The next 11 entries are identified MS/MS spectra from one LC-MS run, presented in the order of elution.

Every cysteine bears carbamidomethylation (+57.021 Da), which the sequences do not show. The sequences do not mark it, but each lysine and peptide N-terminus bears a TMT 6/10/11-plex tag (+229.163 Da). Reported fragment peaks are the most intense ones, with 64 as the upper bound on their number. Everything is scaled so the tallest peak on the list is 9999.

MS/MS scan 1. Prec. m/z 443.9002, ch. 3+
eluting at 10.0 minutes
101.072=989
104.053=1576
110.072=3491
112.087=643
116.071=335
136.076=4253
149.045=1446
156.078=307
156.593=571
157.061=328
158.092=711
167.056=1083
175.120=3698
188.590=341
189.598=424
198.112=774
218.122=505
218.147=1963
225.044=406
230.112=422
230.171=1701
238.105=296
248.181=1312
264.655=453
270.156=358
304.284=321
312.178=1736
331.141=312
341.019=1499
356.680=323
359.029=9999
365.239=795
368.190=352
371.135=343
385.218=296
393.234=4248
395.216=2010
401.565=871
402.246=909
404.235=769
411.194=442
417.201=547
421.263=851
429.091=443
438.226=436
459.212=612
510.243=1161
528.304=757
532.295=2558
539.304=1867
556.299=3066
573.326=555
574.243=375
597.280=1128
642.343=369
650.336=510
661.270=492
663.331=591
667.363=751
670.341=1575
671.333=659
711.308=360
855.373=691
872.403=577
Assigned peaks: {"Q immonium": 101.072, "M immonium": 104.053, "H immonium": 110.072, "R-NH3 immonium": 112.087, "y1-NH3": 158.092, "y1": 175.120, "whole tag": 230.171, "y4(2+)": 270.156, "y3-NH3": 385.218, "y3": 402.246, "b2": 404.235, "precursor-NH3(3+)": 438.226, "b3": 532.295, "y4": 539.304, "y5-NH3": 650.336, "b4": 663.331, "y5": 667.363}
Top candidate: SSQMQHNLR 0.90
Error: -2.6 ppm
Source protein: Aspartate--tRNA ligase, mitochondrial (Dars2, Q3KRD0)
Precursor neutral mass: 1328.679 Da

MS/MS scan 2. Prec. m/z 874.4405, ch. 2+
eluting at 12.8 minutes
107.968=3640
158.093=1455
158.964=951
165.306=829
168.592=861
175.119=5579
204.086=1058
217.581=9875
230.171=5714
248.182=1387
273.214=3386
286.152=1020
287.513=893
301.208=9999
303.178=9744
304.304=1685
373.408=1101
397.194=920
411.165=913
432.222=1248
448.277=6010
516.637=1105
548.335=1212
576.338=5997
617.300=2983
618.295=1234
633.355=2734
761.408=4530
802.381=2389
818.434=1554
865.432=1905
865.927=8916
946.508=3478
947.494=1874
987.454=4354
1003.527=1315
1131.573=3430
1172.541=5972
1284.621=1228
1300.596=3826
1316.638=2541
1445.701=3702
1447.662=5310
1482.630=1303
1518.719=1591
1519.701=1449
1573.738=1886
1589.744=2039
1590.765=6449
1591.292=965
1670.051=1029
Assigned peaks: {"y1-NH3": 158.093, "y1": 175.119, "whole tag": 230.171, "a1": 273.214, "y2-NH3": 286.152, "b1": 301.208, "y2": 303.178, "y3": 432.222, "b2": 448.277, "a3": 548.335, "b3": 576.338, "y5": 617.300, "b4": 633.355, "b5": 761.408, "y7": 802.381, "b6": 818.434, "precursor-H2O(2+)": 865.432, "precursor-NH3(2+)": 865.927, "b7": 946.508, "y9": 987.454, "b8": 1003.527, "b9": 1131.573, "y11": 1172.541, "y12": 1300.596, "b11": 1316.638, "b12": 1445.701, "y13": 1447.662, "b13": 1573.738}
Top candidate: AFQGQGQGQGQEQR 0.99
Error: +3.7 ppm
Source protein: Protein phosphatase Slingshot homolog 3 (Ssh3, Q5XIS1)
Precursor neutral mass: 1746.866 Da

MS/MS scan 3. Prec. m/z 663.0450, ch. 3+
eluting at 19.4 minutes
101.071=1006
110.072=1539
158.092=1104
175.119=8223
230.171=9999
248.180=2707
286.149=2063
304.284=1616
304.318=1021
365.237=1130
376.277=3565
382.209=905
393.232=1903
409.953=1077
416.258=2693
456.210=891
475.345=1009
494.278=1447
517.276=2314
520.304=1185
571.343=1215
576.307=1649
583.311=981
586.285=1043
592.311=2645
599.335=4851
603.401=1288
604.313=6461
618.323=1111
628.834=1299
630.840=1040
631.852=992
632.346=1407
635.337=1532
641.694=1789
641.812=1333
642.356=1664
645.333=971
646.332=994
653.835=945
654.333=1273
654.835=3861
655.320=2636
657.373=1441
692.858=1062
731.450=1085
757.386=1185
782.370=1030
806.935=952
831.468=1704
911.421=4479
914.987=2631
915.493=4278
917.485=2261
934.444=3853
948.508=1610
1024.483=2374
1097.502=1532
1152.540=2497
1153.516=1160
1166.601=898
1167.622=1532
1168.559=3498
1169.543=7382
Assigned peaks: {"Q immonium": 101.071, "H immonium": 110.072, "whole tag": 230.171, "y1": 376.277, "y2": 475.345, "b4(2+)": 520.304, "y3": 603.401, "b6(2+)": 628.834, "precursor-NH3(3+)": 657.373, "b7(2+)": 692.858, "y4": 731.450, "y6": 948.508}
Top candidate: WKEHGCQQVK 0.90
Error: +2.7 ppm
Source protein: Protein-glutamine gamma-glutamyltransferase 2 (Tgm2, Q9WVJ6)
Precursor neutral mass: 1986.113 Da

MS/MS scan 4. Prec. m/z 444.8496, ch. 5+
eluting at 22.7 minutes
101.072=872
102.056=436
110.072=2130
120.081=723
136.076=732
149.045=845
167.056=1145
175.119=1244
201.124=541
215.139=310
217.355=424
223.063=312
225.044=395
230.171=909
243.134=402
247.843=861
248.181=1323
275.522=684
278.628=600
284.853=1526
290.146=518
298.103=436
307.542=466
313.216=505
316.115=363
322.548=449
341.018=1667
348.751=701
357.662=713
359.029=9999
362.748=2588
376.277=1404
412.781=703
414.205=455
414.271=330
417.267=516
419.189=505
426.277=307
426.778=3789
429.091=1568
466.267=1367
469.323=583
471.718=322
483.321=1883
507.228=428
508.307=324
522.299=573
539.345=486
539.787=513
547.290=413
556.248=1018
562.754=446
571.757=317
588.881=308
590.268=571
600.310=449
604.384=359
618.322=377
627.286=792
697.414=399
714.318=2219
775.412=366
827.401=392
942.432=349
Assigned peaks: {"Q immonium": 101.072, "E immonium": 102.056, "H immonium": 110.072, "y1": 175.119, "whole tag": 230.171, "y4(2+)": 278.628, "b3(3+)": 284.853, "y2": 290.146, "int(EAD-H2O)": 298.103, "int(EAD)": 316.115, "b4(3+)": 322.548, "y6(2+)": 357.662, "b2(2+)": 362.748, "y7(2+)": 414.205, "y3": 419.189, "b3(2+)": 426.778, "y8(2+)": 471.718, "b4(2+)": 483.321, "y4": 556.248, "y10-H2O(2+)": 562.754, "y10(2+)": 571.757, "b6(2+)": 604.384, "y5": 627.286, "b8(2+)": 697.414, "y6": 714.318, "y7": 827.401, "y8": 942.432}
Top candidate: KHQLLEADISAHEDR 0.99
Error: +2.3 ppm
Precursor neutral mass: 2219.212 Da

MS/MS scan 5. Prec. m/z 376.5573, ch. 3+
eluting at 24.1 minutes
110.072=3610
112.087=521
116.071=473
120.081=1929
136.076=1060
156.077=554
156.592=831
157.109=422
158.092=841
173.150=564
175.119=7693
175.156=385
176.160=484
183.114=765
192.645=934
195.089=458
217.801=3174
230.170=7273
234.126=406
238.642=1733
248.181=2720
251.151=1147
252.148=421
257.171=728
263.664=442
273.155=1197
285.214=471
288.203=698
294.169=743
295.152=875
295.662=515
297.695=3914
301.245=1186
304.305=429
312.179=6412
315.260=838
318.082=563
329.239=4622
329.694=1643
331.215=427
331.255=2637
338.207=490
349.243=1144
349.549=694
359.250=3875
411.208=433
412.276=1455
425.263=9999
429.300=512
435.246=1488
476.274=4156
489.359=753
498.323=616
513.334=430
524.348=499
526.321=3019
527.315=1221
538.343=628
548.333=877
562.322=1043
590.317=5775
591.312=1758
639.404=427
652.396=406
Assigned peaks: {"H immonium": 110.072, "R-NH3 immonium": 112.087, "y2(2+)": 156.592, "y1-H2O": 157.109, "y1-NH3": 158.092, "y1": 175.119, "whole tag": 230.170, "int(LH)": 251.151, "y2-H2O": 294.169, "y2-NH3": 295.152, "a1": 301.245, "y2": 312.179, "b1": 329.239, "b2-CH4SO": 412.276, "y3": 425.263, "b2": 476.274, "b3-CH4SO": 526.321, "y4": 538.343, "a3": 562.322, "b3": 590.317, "b4-CH4SO": 639.404, "y5": 652.396}
Top candidate: VM(+15.99)NILHR 0.99
Error: +1.5 ppm
Source protein: NADH-ubiquinone oxidoreductase 75 kDa subunit, mitochondrial (Ndufs1, Q66HF1)
Precursor neutral mass: 1126.650 Da

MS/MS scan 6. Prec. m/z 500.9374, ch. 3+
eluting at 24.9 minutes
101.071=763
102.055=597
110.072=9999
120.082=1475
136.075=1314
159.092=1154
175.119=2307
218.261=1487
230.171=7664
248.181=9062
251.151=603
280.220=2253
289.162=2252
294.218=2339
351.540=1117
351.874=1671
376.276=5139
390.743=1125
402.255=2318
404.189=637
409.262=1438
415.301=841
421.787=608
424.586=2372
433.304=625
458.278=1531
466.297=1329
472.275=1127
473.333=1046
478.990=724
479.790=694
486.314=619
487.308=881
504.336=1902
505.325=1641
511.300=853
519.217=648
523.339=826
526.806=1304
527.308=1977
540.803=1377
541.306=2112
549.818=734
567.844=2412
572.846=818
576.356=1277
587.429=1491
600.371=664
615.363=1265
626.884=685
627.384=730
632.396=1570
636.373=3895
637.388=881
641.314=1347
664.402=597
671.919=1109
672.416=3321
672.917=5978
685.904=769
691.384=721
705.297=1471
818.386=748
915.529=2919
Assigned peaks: {"Q immonium": 101.071, "Y immonium": 136.075, "whole tag": 230.171, "y1": 376.276, "y6-H2O(2+)": 472.275, "y2-NH3": 487.308, "y2": 504.336, "y3-NH3": 615.363, "y3": 632.396, "b3": 641.314}
Top candidate: YM(+15.99)TPMQQK 0.85
Error: +1.4 ppm
Precursor neutral mass: 1499.790 Da

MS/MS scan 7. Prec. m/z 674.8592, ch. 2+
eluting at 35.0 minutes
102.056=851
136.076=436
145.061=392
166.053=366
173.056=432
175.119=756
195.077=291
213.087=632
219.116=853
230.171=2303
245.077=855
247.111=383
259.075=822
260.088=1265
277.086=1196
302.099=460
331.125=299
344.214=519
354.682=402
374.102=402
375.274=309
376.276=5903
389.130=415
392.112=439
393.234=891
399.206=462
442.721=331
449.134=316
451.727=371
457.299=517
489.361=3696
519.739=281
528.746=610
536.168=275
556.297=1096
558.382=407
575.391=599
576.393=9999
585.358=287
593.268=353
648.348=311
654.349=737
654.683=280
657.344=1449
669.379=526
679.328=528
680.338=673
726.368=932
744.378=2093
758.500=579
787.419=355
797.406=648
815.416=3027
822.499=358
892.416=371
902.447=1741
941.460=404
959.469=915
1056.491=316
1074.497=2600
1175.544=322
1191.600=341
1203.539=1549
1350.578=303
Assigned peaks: {"Y immonium": 136.076, "y1": 175.119, "whole tag": 230.171, "b1": 344.214, "b2": 457.299, "b4": 669.379, "y5": 680.338, "b5-NH3": 815.416, "y7": 892.416}
Top candidate: NIPDYLNDR 0.90
Error: +3.9 ppm
Source protein: Germinal-center associated nuclear protein (Mcm3ap, A6JKD0)
Precursor neutral mass: 1347.704 Da
Looks chimeric with: YYTSASGDEM(+15.99)VSLK, charge 3, m/z 675.68; its peaks: y1 376.276, y2 489.361, b2 556.297, y3 576.393, b3 657.344, b4 744.378, y5 822.499, b6 902.447, b7 959.469, b8 1074.497, b9 1203.539, b10 1350.578

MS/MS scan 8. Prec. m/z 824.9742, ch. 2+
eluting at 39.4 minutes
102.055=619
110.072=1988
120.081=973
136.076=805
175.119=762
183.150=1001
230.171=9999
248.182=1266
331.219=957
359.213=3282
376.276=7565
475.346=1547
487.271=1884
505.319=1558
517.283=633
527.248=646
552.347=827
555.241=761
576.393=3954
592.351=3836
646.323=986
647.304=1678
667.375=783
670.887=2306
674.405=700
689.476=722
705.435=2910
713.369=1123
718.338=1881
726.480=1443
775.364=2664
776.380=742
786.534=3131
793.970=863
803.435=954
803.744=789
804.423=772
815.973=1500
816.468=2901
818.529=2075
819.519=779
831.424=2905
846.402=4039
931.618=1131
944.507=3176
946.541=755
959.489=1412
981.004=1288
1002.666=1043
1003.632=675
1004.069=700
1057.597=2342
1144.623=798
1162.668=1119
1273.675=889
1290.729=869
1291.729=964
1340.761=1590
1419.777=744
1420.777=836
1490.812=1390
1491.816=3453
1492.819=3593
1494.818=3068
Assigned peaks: {"E immonium": 102.055, "whole tag": 230.171, "a1": 331.219, "b1": 359.213, "y1": 376.276, "b2": 487.271, "y2": 505.319, "y3": 592.351, "b3": 647.304, "y4": 705.435, "b4": 718.338, "precursor-H2O(2+)": 815.973, "precursor-H2O(2+)+i": 816.468, "b5": 831.424, "b6": 944.507, "b7": 1057.597, "b8": 1144.623, "y8": 1162.668, "b9": 1273.675, "y9": 1290.729, "y9+i": 1291.729}
Top candidate: EQCALLLSEK 0.99
Error: +4.1 ppm
Source protein: Golgin subfamily A member 4 (Golga4, Q5U4E6)
Precursor neutral mass: 1647.934 Da

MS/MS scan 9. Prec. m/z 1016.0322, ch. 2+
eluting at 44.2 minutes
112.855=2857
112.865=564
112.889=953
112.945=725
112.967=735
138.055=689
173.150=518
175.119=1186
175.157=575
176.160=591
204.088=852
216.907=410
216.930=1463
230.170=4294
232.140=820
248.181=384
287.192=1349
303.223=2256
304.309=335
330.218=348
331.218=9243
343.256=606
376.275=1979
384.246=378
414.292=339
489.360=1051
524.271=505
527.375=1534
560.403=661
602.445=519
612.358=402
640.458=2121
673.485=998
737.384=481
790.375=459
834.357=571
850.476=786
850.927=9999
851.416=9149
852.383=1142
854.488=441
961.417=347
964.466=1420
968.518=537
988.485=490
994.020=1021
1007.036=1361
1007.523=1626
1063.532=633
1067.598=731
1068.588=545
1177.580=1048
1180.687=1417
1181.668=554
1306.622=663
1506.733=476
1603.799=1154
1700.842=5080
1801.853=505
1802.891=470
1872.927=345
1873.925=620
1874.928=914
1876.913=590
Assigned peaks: {"y1": 175.119, "whole tag": 230.170, "a1": 303.223, "b1": 331.218, "int(PPSLE)": 524.271, "b4": 612.358, "y6-NH3": 834.357, "y14(2+)": 850.927, "b6": 854.488, "y7": 964.466, "b7": 968.518, "precursor-H2O(2+)": 1007.036, "precursor-NH3(2+)": 1007.523, "y8": 1063.532, "b8": 1067.598, "y9": 1177.580, "b9": 1180.687, "y10": 1306.622, "y12": 1506.733, "y13": 1603.799, "y14": 1700.842}
Top candidate: TPPSLENVLPQCYQR 0.99
Error: +2.0 ppm
Source protein: Zinc transporter 7 (Slc30a7, Q5BJM8)
Precursor neutral mass: 2030.050 Da

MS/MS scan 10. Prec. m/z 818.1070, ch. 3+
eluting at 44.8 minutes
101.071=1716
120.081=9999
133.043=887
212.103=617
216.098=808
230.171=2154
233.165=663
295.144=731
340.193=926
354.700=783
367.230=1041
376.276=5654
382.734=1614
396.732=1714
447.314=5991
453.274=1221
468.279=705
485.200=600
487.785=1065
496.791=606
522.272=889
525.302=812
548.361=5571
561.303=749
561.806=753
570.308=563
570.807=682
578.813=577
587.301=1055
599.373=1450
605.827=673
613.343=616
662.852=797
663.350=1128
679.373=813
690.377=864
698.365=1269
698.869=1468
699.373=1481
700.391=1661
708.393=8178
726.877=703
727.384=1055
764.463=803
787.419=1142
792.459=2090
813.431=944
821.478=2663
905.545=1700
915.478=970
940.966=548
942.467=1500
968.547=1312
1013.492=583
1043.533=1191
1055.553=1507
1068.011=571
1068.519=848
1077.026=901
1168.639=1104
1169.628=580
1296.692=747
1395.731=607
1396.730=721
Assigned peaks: {"Q immonium": 101.071, "whole tag": 230.171, "b3": 587.301, "y5": 613.343, "b4": 700.391, "b5": 787.419, "y7": 813.431, "b6": 915.478, "y8": 942.467, "b7": 1043.533, "y9": 1055.553, "y10": 1168.639, "y11": 1296.692}
Top candidate: NQDLSQQLQLLEAEHSTLR 0.90
Error: +2.9 ppm
Source protein: Golgin B1 (Golgb1, G3V6A8)
Precursor neutral mass: 2451.299 Da

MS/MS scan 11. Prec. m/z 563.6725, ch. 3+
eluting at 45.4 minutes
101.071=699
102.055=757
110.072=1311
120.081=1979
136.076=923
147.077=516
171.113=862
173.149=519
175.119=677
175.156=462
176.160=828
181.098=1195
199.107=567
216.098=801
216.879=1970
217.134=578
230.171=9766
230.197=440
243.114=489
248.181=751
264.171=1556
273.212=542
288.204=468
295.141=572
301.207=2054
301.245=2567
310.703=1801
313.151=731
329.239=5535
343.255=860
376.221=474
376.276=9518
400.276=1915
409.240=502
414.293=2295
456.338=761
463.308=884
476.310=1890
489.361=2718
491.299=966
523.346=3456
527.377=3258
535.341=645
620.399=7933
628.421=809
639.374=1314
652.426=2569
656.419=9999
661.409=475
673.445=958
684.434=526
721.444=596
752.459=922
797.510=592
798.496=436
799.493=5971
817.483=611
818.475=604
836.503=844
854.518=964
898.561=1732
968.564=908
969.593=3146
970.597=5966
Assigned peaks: {"E immonium": 102.055, "F immonium": 120.081, "whole tag": 230.171, "a1": 273.212, "int(PTN-H2O)": 295.141, "b1": 301.207, "y3(2+)": 310.703, "int(PTN)": 313.151, "y1": 376.276, "y5-H2O(2+)": 409.240, "b2": 414.293, "y2": 523.346, "b3": 527.377, "y3": 620.399, "a4": 628.421, "b4": 656.419, "y4": 721.444, "y5-H2O": 817.483, "b6-H2O": 836.503, "b6": 854.518, "b7": 968.564}
Top candidate: ALLEPTNTPFK 0.99
Error: +2.5 ppm
Source protein: DmX-like protein 1 (Dmxl1, A0A8I5ZU67)
Precursor neutral mass: 1687.996 Da

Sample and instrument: Sample source (organism): Rattus norvegicus. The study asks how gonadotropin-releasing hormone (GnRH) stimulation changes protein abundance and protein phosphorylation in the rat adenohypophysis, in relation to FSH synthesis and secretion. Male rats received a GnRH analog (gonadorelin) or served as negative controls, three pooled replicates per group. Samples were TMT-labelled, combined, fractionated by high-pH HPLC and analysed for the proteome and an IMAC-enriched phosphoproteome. Conditions of this sample: material: adenohypophysis; multiplexed conditions: negative control and GnRH (gonadorelin) treated. enzyme=trypsin. Mass spectrometer Q Exactive HF, fragmentation HCD.